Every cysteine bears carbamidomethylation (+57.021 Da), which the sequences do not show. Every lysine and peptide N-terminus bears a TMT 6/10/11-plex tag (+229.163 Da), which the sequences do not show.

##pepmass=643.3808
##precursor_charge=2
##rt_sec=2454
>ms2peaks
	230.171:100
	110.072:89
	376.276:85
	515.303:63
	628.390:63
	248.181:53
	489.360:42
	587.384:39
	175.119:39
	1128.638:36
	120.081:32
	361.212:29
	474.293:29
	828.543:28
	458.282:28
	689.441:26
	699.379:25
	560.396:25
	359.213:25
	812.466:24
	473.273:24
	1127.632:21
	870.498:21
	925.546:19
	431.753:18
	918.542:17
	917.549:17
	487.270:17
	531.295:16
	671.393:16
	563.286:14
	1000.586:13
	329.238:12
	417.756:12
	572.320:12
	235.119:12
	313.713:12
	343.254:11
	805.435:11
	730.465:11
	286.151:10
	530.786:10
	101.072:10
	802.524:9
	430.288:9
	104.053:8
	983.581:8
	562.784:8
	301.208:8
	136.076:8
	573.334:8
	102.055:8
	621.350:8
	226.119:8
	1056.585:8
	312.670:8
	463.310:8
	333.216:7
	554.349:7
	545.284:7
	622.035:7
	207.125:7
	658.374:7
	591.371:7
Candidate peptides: {"MILPEGIQR": "confident, 99%"}
Elemental formula: C54[13C]4H101N14[15N]O15S
Calculated mass: 1284.7427 Da
Share of listed intensity explained: 27%
Bonds covered: 6 of 8
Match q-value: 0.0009
Source protein: Activating signal cointegrator 1 complex subunit 3 (Ascc3, F1LPQ2)
Species: Rattus norvegicus
Observed mass: 1284.747 Da
Assigned peaks: 175.119 is y1; 699.379 is y6; 812.466 is y7; 925.546 is y8; 361.212 is b1; 474.293 is b2; 587.384 is b3; 870.498 is b6; 983.581 is b7; 286.151 is y2-NH3; 333.216 is a1; 101.072 is Q immonium; 102.055 is E immonium; 104.053 is M immonium; 230.171 is tag ion
Probably mixed in: AVDIPHM[+15.9949]DIEALK, 3+, precursor 642.70. Ions: 376.276 is y1; 489.360 is y2; 515.303 is b3; 560.396 is y3; 628.390 is b4; 689.441 is y4; 802.524 is y5; 917.549 is y6

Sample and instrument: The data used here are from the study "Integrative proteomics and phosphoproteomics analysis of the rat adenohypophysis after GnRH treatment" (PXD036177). The sample was sourced from Rattus norvegicus. The sample: material: adenohypophysis; multiplexed conditions: negative control and GnRH (gonadorelin) treated. Proteins were proteolysed with trypsin. The instrument in this experiment was Q Exactive HF; ions were fragmented by HCD.